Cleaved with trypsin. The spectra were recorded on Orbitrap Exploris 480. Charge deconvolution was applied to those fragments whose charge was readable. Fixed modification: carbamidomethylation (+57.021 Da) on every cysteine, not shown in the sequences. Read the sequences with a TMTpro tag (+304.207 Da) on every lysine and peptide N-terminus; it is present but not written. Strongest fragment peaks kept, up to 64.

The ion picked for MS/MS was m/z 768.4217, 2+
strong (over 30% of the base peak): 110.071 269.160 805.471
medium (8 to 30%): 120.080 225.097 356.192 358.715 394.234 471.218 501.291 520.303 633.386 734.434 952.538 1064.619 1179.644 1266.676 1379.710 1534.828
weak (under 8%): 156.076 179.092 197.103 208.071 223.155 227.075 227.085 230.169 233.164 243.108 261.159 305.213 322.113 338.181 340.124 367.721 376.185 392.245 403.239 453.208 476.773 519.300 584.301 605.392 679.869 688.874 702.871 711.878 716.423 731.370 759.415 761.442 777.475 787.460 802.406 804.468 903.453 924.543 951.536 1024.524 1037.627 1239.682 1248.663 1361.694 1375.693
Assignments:
y2	269.160
y3	356.192
y4	471.218
y5	584.301
y6	731.370
y7	802.406
y8	903.453
b1	392.245
b2	520.303
b3	633.386
b4	734.434
b5	805.471
b6	952.538
b10^2	702.871
y3-18	338.181
y4-18	453.208
b4-18	716.423
b5-18	787.460
a3	605.392
a5	777.475
a6	924.543
precursor-18^2	759.415
SH-28 internal	197.103
SH internal	225.097
FL-28 internal	233.164
FL internal	261.159
DSH-18 internal	322.113
DSH internal	340.124
FLD internal	376.185
imm. H	110.071
imm. F	120.080
whole tag	305.213
Sequence: SQLTAFLDSHL
Reliability: confident, 99%
Formula: C63[13C]7H111N15[15N]2O21; Monoisotopic mass: 1534.8316 Da; Error: -1.8 ppm; Backbone bonds with an ion: 10 of 10; Measured neutral mass: 1534.829 Da